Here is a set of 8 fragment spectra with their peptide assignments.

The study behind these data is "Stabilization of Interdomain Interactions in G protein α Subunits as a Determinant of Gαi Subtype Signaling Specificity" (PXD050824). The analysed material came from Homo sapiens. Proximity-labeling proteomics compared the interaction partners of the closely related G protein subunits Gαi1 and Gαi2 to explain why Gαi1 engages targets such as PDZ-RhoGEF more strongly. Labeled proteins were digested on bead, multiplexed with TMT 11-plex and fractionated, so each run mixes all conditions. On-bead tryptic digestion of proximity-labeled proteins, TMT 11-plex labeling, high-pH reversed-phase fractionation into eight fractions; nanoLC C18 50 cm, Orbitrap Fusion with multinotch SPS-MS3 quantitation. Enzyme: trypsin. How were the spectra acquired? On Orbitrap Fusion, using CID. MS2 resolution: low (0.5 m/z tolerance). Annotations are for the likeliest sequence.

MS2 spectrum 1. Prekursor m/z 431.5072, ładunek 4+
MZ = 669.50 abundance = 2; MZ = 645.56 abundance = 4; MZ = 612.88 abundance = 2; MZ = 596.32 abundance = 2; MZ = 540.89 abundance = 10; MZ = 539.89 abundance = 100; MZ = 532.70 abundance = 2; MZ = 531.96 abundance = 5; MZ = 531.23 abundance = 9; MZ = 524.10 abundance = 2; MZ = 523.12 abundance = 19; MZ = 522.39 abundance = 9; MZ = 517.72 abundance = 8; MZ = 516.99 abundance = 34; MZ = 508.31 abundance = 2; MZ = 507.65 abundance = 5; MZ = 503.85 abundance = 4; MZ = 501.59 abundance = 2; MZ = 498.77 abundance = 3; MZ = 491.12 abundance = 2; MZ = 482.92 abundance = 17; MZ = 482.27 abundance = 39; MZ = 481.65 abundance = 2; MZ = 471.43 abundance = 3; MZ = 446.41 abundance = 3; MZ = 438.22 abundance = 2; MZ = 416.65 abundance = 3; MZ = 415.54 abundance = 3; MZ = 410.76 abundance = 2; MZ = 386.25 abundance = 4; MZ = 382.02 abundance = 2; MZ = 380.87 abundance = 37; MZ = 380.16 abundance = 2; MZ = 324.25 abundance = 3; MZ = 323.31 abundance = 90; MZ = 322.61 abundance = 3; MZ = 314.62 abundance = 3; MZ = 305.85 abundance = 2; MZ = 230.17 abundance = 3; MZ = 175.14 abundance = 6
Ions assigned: 175.14 -> y1; 323.31 -> y3++; 380.87 -> y4++; 386.25 -> b1; 438.22 -> y5++; 471.43 -> a2; 482.27 -> b5++; 516.99 -> b8+++; 522.39 -> y6-H2O++; 523.12 -> y6-NH3++; 539.89 -> b6++; 596.32 -> b7++; 612.88 -> y7++; 645.56 -> y3; 669.50 -> y8++
Sequences that fit:
* (tmt)-RLYWDDLK(tmt)R	99%
Explained intensity: 77%
Protein's organism: Homo sapiens
Order not shown by the fragments: Y3-W4

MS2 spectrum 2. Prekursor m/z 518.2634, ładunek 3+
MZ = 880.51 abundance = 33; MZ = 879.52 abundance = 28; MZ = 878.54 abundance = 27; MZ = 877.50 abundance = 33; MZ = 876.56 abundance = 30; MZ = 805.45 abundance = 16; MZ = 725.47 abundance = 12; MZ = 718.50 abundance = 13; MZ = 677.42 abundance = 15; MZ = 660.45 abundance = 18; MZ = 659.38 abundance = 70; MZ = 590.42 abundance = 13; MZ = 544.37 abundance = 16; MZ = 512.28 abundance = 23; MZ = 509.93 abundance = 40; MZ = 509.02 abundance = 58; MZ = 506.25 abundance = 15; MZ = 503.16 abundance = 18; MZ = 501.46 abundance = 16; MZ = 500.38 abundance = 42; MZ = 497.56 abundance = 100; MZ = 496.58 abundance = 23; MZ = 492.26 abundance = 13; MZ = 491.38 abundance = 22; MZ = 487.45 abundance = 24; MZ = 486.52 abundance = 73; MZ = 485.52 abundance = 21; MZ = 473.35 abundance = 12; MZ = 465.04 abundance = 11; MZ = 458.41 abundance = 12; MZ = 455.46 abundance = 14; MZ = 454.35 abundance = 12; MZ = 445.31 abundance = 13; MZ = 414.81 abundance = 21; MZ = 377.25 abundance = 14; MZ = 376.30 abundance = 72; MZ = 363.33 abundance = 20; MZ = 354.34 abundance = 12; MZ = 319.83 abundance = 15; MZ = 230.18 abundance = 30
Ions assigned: 319.83 -> b4++; 363.33 -> b5++; 414.81 -> y7++; 454.35 -> b2; 455.46 -> b7++; 458.41 -> y8++; 512.28 -> precursor-H2O+++; 725.47 -> b5
Sequences that fit:
* (tmt)-SHIASPSPC(cam)PDR	90%
Explained intensity: 12%
Protein's organism: Homo sapiens
Order not shown by the fragments: S1-H2, I3-A4, P6-S7, P8-R12

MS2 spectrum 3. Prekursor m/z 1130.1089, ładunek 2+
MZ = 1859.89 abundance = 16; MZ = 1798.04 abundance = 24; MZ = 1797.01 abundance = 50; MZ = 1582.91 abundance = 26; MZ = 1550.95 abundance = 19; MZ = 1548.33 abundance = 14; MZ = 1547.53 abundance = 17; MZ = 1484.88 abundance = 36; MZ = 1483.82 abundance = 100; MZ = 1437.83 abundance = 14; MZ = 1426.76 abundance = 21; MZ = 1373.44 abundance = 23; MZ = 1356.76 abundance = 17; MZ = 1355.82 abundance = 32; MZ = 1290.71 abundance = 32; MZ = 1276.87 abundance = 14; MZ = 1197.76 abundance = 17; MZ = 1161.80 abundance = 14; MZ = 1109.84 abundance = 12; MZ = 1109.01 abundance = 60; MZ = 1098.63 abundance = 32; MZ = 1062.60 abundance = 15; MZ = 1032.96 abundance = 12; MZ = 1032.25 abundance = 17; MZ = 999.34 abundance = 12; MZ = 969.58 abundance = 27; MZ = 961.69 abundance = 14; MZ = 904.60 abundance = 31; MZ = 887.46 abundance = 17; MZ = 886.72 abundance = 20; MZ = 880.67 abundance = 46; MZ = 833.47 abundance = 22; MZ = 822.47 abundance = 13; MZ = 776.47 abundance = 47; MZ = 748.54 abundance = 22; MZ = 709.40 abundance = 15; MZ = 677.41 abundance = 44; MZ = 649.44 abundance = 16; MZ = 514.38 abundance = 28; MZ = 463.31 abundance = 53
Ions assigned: 463.31 -> y2; 514.38 -> b3; 649.44 -> a4; 677.41 -> b4; 709.40 -> y4; 748.54 -> a5; 776.47 -> b5; 822.47 -> y5; 833.47 -> b6; 887.46 -> b7-NH3; 904.60 -> b7; 961.69 -> b8; 969.58 -> y6; 1062.60 -> b9; 1098.63 -> y7; 1161.80 -> b10; 1197.76 -> y8; 1290.71 -> b11; 1355.82 -> y10; 1356.76 -> y10 iso1; 1426.76 -> y11; 1437.83 -> b12; 1483.82 -> y12; 1484.88 -> y12 iso1; 1550.95 -> b13; 1582.91 -> y13; 1797.01 -> b15; 1798.04 -> b15 iso1; 1859.89 -> y15
Sequences that fit:
* (tmt)-AVNYVGAGTVEFIMDSK(tmt)	99%
Explained intensity: 77%
Protein's organism: Homo sapiens
Order not shown by the fragments: A1-V2, M14-D15, S16-K17

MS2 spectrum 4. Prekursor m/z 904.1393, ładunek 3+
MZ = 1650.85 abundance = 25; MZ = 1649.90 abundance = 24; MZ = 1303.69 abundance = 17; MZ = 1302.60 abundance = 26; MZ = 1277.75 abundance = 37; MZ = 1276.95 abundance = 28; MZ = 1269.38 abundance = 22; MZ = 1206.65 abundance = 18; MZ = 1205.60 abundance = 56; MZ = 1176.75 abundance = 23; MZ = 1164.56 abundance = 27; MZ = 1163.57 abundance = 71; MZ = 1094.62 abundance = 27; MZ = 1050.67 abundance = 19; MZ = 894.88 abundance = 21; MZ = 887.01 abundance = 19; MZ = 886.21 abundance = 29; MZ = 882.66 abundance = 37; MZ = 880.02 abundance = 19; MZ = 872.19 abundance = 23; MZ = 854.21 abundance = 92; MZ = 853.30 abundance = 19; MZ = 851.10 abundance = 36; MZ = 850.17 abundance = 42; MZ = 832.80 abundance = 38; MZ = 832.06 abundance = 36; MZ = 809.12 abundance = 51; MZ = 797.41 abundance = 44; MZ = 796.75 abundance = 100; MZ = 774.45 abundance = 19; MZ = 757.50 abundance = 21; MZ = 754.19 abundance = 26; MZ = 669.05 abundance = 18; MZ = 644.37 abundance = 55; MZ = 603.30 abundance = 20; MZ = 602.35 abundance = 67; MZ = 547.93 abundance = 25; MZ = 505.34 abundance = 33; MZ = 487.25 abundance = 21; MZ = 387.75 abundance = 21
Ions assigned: 387.75 -> y4++; 547.93 -> b7++; 644.37 -> y3-NH3; 669.05 -> b9++; 757.50 -> y4-NH3; 774.45 -> y4; 809.12 -> y11++; 1094.62 -> b7; 1176.75 -> y17++
Sequences that fit:
* (tmt)-EHQNIQDLEIENEDLK(tmt)ER	90%
Explained intensity: 19%
Protein's organism: Homo sapiens
Order not shown by the fragments: H2-D7, L8-E9, I10-D14, L15-R18

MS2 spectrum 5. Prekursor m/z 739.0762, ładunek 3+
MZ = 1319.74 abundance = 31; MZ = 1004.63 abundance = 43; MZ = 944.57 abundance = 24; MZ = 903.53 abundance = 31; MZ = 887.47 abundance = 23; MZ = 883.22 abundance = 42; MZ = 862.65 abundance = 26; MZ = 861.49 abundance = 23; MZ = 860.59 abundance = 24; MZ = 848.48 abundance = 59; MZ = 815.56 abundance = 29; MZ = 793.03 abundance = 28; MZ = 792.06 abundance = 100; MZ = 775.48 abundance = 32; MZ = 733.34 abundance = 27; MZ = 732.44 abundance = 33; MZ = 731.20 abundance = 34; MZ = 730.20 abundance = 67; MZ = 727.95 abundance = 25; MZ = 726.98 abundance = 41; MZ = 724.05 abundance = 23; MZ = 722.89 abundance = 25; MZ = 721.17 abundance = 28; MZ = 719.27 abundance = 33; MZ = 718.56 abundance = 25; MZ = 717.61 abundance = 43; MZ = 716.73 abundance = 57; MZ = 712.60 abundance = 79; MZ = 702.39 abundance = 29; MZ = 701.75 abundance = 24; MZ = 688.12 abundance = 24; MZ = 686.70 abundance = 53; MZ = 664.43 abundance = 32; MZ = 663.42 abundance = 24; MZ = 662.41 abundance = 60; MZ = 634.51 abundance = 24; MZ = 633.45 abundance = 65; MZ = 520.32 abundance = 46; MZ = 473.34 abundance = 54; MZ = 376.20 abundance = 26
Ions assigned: 376.20 -> y1; 520.32 -> y3; 633.45 -> y4; 634.51 -> y4 iso1; 792.06 -> b12++; 848.48 -> b13++; 860.59 -> y6
Sequences that fit:
* (tmt)-AEVIWTSSDHQVLSGK(tmt)	90%
Explained intensity: 23%
Protein's organism: Homo sapiens
Order not shown by the fragments: A1-H10, Q11-V12, S14-G15

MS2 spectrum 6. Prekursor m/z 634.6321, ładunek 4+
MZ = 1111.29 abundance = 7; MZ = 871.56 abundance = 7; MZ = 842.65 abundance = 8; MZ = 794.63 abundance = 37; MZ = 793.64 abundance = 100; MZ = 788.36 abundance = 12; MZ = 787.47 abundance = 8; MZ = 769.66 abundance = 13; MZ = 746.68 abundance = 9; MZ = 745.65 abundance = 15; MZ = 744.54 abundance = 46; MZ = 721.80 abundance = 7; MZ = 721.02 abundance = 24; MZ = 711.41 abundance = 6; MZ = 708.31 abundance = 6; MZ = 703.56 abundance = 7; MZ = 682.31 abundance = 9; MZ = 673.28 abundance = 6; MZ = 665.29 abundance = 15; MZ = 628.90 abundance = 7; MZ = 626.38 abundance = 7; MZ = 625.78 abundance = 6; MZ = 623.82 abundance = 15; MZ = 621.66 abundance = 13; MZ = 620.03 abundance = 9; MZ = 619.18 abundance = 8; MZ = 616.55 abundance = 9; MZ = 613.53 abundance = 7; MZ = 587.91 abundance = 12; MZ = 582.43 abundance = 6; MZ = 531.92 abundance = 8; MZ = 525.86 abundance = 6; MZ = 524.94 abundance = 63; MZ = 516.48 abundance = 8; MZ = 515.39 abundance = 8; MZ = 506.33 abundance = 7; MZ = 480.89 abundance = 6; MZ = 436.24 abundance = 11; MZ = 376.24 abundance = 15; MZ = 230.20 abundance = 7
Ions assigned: 376.24 -> y1; 524.94 -> y5++; 582.43 -> y6++; 665.29 -> y11+++; 703.56 -> y8++; 708.31 -> y12+++; 721.02 -> b13+++; 744.54 -> b9++; 788.36 -> b10++
Sequences that fit:
* (tmt)-AIEK(tmt)ETELDSLK(tmt)DK(tmt)	99%
Explained intensity: 33%
Protein's organism: Homo sapiens
Order not shown by the fragments: A1-I2, K4-T6, E7-L8, L11-D13

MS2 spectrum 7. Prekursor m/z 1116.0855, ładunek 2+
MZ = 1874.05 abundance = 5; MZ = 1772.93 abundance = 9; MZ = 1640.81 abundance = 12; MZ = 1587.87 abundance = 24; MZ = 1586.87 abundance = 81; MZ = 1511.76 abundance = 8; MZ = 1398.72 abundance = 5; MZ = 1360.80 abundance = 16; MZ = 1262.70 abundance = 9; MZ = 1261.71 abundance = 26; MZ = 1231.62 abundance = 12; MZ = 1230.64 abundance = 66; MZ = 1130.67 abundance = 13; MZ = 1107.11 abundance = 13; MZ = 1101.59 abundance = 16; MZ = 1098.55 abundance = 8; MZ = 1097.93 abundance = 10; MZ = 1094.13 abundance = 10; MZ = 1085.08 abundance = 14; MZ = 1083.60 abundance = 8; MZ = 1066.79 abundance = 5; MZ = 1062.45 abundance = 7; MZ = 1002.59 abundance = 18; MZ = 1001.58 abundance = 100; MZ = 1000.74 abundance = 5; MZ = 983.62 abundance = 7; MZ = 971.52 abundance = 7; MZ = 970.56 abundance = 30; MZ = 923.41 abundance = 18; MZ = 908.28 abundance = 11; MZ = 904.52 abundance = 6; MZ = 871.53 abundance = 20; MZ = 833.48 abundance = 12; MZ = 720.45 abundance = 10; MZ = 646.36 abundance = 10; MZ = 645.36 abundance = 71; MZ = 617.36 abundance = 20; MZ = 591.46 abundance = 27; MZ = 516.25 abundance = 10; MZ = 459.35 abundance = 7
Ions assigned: 459.35 -> b3; 516.25 -> b4; 591.46 -> y4; 617.36 -> a5; 645.36 -> b5; 646.36 -> b5 iso1; 720.45 -> y5; 833.48 -> y6; 871.53 -> b7; 904.52 -> y7; 970.56 -> b8; 971.52 -> b8 iso1; 983.62 -> y8-H2O; 1001.58 -> y8; 1002.59 -> y8 iso1; 1083.60 -> b9-H2O; 1101.59 -> b9; 1107.11 -> precursor-H2O++; 1130.67 -> y9; 1230.64 -> b10; 1231.62 -> b10 iso1; 1261.71 -> y10; 1262.70 -> y10 iso1; 1360.80 -> y11; 1398.72 -> b12; 1511.76 -> b13; 1586.87 -> y13; 1587.87 -> y13 iso1; 1640.81 -> b14; 1772.93 -> y15; 1874.05 -> y16
Sequences that fit:
* (tmt)-GATGEPEVMEPALEGTGK(tmt)	99%
Explained intensity: 88%
Protein's organism: Homo sapiens
Order not shown by the fragments: G1-A2, P6-E7, G15-K18

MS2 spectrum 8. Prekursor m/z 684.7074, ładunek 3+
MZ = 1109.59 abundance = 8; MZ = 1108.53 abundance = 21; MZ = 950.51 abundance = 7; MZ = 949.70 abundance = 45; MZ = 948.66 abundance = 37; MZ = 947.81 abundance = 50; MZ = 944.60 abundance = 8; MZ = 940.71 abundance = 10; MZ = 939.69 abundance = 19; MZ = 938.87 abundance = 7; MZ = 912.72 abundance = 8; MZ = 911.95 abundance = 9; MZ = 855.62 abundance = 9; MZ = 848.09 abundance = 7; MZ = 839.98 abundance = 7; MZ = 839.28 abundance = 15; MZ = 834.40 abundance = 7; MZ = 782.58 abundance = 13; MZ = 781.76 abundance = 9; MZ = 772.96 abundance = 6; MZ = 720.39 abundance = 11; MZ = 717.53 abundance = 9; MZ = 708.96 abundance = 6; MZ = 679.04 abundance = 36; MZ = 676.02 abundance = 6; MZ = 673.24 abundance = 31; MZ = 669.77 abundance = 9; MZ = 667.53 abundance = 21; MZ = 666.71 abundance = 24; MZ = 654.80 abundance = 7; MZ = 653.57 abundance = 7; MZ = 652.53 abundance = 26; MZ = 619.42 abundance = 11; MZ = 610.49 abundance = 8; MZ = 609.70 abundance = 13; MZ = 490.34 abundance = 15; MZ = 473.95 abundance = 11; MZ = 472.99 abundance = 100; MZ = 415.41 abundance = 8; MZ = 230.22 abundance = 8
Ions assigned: 415.41 -> b3++; 472.99 -> b4++; 490.34 -> y2; 609.70 -> b6++; 619.42 -> y3; 666.71 -> b7++; 679.04 -> precursor-H2O+++; 717.53 -> b8++; 720.39 -> y4; 772.96 -> b9-H2O++; 781.76 -> b9++; 834.40 -> y5; 839.28 -> b10++; 855.62 -> y10++; 944.60 -> b4; 1108.53 -> y7; 1109.59 -> y7 iso1
Sequences that fit:
* (tmt)-LK(tmt)EDC(cam)NNTENK(tmt)	99%
Explained intensity: 46%
Protein's organism: Homo sapiens
Order not shown by the fragments: K2-E3, C5-N6